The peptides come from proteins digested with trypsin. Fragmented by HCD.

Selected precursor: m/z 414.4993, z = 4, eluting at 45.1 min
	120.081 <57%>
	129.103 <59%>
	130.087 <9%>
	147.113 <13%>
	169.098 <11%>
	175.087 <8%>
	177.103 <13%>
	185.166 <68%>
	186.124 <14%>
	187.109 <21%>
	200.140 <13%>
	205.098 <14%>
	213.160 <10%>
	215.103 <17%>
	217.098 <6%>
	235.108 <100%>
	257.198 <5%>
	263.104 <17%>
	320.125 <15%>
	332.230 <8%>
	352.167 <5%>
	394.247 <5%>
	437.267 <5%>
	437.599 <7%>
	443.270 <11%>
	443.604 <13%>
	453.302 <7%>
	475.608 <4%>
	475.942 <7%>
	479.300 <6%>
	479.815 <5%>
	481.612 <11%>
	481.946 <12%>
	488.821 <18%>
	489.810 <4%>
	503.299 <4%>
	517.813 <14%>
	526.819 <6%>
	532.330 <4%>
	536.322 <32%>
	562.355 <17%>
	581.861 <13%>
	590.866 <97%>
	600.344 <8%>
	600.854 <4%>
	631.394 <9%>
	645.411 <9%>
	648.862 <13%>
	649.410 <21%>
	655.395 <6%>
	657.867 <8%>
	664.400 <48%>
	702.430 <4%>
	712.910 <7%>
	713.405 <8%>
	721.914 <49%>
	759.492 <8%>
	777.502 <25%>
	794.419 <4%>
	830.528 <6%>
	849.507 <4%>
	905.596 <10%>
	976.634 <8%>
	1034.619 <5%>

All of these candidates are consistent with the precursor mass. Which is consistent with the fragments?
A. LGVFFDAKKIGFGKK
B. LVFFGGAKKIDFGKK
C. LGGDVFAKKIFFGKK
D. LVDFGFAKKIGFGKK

D fits best. Matched b and y ions per candidate: 10 for A, 8 for B, 3 for C and 18 for D.

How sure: almost certain, 99%
Assignments:
mz,ion
120.081,imm F
129.103,y1-H2O
130.087,y1-NH3
147.113,y1
177.103,int FG-CO
185.166,a2
186.124,int GK
187.109,int VD-CO
200.140,int AK
205.098,int FG
213.160,b2
215.103,int VD
235.108,int DF-CO
257.198,y2-H2O
263.104,int DF
320.125,int DFG
332.230,y3
352.167,int FGF
394.247,y11^3
443.270,y12^3
443.604,y12^3 isotope
453.302,y8^2
479.300,y4
481.612,y13^3
481.946,y13^3 isotope
488.821,y9^2
536.322,y5
562.355,y10^2
590.866,y11^2
649.410,y6
664.400,y12^2
712.910,y13-H2O^2
713.405,y13-NH3^2
721.914,y13^2
777.502,y7
905.596,y8
976.634,y9